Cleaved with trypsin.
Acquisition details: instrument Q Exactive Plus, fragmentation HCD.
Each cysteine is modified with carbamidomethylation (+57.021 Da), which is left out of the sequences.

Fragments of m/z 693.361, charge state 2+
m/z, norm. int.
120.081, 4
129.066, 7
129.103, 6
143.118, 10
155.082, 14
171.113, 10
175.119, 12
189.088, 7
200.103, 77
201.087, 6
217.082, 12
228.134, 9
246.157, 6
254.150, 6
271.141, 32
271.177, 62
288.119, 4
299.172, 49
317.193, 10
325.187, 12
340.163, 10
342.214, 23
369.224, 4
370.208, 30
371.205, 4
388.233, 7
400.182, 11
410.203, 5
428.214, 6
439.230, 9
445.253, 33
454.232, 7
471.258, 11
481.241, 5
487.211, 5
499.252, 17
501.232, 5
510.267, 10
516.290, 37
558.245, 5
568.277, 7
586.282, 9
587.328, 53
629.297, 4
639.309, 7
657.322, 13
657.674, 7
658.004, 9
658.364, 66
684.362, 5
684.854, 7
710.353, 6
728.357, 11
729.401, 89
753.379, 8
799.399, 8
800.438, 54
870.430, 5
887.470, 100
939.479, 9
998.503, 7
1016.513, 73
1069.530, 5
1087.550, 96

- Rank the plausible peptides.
  AGAVAESAAAAAGAAAR (confidence 0.99)

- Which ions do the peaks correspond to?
  887.470 y(11); 1087.550 y(13); 729.401 y(9); 200.103 b(3); 1016.513 y(12); 658.364 y(8); 271.177 a(4); 800.438 y(10); 587.328 y(7); 299.172 b(4); 516.290 y(6); 445.253 y(5); 271.141 AAAG internal; 370.208 b(5); 342.214 a(5); 499.252 b(6); 657.322 b(8); 175.119 y(1); 217.082 ES internal; 728.357 b(9); 471.258 a(6); 171.113 AV internal; 143.118 AV-CO internal; 317.193 y(3); 586.282 b(7); 228.134 GAV internal; 799.399 b(10); 639.309 b(8)-H2O; 189.088 ES-CO internal; 129.066 b(2); 684.854 parent-NH3^2+; 388.233 y(4); 568.277 b(7)-H2O; 201.087 AE internal; 246.157 y(2); 710.353 b(9)-H2O; 870.430 b(11); 684.362 parent-H2O^2+; 481.241 b(6)-H2O; 1069.530 b(14); 371.205 y(4)-NH3; 288.119 AES internal

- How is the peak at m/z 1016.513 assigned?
  That peak, m/z 1016.513, is y(12): the last 12 residues (ESAAAAAGAAAR), charge 1+.